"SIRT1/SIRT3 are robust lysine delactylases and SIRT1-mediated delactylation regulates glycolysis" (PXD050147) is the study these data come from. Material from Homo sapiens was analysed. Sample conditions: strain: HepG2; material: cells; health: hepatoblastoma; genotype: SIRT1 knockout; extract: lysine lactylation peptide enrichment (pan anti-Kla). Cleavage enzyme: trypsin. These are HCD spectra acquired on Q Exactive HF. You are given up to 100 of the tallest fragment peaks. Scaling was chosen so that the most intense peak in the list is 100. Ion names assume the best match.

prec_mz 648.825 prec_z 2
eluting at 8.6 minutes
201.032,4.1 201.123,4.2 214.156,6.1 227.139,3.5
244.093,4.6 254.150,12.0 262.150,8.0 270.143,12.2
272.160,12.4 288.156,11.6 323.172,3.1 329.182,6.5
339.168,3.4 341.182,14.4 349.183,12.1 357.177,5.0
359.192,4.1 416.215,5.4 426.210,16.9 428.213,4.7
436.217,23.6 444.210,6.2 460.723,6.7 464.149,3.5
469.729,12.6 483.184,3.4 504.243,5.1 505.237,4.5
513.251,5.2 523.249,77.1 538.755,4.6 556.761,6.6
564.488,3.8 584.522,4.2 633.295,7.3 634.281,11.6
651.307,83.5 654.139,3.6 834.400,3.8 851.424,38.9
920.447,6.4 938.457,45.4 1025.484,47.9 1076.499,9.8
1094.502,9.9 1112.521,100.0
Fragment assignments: 262.150 y2, 349.183 y3, 436.217 y4, 523.249 y5, 651.307 y6, 851.424 y7, 426.210 y7(2+), 938.457 y8, 469.729 y8(2+), 1025.484 y9, 513.251 y9(2+), 1112.521 y10, 556.761 y10(2+), 272.160 b3, 359.192 b4, 505.237 y5-H2O, 633.295 y6-H2O, 634.281 y6-NH3, 834.400 y7-NH3, 920.447 y8-H2O, 460.723 y8-H2O(2+), 504.243 y9-H2O(2+), 1094.502 y10-H2O, 254.150 b3-H2O, 341.182 b4-H2O, 428.213 b5-H2O, 201.123 internal LS, 270.143 internal SK[+72.0211]-H2O, 288.156 internal SK[+72.0211], 329.182 internal K[+72.0211]Q, 416.215 internal SK[+72.0211]Q
Best match: ALSSSK[+72.0211]QSSSSR
Confidence in the match: 75%